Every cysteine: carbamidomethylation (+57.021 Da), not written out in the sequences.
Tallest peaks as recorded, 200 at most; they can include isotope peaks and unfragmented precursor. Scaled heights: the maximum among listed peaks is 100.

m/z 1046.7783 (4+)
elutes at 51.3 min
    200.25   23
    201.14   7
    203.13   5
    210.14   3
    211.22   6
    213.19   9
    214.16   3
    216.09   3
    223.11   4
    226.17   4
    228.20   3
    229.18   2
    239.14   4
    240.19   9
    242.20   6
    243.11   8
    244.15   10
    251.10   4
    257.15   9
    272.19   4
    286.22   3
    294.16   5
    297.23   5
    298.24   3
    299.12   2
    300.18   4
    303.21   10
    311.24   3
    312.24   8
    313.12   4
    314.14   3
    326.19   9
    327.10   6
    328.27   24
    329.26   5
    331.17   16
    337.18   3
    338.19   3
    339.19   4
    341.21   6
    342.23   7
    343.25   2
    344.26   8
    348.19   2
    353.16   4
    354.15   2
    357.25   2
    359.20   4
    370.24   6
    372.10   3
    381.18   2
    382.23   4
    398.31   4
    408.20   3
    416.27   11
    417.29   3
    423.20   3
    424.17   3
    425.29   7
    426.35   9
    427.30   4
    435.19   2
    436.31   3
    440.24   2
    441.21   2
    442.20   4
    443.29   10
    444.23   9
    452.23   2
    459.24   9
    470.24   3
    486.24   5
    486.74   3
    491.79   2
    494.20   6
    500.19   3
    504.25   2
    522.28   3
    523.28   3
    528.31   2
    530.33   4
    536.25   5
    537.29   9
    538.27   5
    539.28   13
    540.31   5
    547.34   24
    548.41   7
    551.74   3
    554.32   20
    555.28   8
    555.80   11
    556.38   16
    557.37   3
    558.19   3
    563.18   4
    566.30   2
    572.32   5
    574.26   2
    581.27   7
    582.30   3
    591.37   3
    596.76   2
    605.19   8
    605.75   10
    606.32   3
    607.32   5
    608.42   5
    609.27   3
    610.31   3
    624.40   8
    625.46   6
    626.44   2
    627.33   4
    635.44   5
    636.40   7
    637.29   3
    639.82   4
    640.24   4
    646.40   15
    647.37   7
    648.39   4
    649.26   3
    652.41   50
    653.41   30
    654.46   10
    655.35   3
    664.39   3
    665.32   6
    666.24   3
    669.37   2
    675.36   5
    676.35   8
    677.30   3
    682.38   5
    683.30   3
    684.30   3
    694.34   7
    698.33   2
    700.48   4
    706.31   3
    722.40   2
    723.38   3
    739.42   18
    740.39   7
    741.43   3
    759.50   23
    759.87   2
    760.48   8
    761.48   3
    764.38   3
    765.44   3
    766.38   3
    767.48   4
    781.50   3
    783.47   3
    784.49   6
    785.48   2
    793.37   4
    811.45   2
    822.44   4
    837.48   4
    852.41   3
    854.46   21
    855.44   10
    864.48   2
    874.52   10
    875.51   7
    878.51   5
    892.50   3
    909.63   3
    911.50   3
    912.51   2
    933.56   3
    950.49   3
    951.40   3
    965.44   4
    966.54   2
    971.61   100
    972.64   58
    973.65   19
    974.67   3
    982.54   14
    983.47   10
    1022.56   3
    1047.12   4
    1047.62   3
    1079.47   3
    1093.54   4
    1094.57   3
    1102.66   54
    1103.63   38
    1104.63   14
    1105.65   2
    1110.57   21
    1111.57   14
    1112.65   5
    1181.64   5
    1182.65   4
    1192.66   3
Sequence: [+43.0058]-RQPNISDQQVSALSYSDQIQQPLTNQVMPDIVMLQR
Chance of being right: 90%
Mods: carbamylation on the N-terminus | Molecular formula: C177H291N53O60S2 | Theoretical neutral mass: 4183.0790 Da | Mass error: +1.2 ppm | Backbone bonds with an ion: 17 of 35 | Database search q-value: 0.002 | Protein match: Dual specificity tyrosine-phosphorylation-regulated kinase 1A (DYRK1A, Q13627) | Residues: 44-79 | Protein's organism: Homo sapiens | Precursor neutral mass: 4183.084 Da
Ion assignments: 200.25 = b1, 213.19 = b3^2+, 303.21 = y2, 328.27 = b2, 416.27 = y3, 417.29 = y3 iso1, 425.29 = b3, 539.28 = b4, 540.31 = b4 iso1, 547.34 = y4, 548.41 = y4 iso1, 555.80 = b9^2+, 624.40 = a5, 646.40 = y5, 647.37 = y5 iso1, 652.41 = b5, 739.42 = b6, 740.39 = b6 iso1, 759.50 = y6, 854.46 = b7, 855.44 = b7 iso1, 874.52 = y7, 875.51 = y7 iso1, 971.61 = y8, 972.64 = y8 iso1, 982.54 = b8, 983.47 = b8 iso1, 1102.66 = y9, 1103.63 = y9 iso1, 1110.57 = b9, 1111.57 = b9 iso1

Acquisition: Sample from Homo sapiens. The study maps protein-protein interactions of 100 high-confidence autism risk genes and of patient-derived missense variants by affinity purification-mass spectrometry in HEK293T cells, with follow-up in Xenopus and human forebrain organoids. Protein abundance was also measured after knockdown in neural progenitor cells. The sample: method: Orbitrap Fusion Lumos, label-free. The protease used was trypsin. MS2 fragmentation method: HCD. MS2 resolution: low (0.5 m/z tolerance).